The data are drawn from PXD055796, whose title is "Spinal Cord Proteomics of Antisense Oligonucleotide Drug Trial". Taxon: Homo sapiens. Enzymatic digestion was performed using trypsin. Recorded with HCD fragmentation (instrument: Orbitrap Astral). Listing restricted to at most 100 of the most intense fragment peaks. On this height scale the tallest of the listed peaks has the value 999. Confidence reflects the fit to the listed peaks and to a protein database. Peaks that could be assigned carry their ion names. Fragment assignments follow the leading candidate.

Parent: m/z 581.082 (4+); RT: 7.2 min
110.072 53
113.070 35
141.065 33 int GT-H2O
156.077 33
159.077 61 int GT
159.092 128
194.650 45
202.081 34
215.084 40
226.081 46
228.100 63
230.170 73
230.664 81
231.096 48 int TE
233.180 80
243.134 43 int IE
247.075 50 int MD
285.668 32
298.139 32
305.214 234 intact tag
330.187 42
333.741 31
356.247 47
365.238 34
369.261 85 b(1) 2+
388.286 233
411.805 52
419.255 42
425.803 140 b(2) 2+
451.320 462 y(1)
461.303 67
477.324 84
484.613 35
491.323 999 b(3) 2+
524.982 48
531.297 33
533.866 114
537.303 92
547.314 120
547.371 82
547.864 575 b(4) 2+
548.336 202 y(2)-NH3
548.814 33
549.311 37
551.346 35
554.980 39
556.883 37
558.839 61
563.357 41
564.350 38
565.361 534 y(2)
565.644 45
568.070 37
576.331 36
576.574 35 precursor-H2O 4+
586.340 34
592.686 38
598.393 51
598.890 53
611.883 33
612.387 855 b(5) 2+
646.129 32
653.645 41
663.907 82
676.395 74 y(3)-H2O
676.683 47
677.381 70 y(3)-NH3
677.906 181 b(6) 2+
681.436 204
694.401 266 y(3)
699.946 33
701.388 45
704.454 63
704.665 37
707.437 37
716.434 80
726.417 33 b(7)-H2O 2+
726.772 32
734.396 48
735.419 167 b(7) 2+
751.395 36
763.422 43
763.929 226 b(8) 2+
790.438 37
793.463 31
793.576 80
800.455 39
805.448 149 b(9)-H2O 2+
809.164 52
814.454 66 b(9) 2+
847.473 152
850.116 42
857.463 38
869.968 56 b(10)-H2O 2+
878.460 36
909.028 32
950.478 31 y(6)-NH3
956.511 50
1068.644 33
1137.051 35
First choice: [TMTpro]-K[TMTpro]LMIEMDGTENK[TMTpro] (confident)
Modified residues: a TMTpro tag on the N-terminus, a TMTpro tag on K1 and a TMTpro tag on K12 | Calculated monoisotopic mass: 2320.2952 Da | Bond coverage: 11 of 11 | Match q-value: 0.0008 | From protein: Alpha-enolase (ENO1, P06733) | Position in protein: 92-103 | Organism: Homo sapiens | Observed mass: 2320.299 Da | Stretches of unproven order: none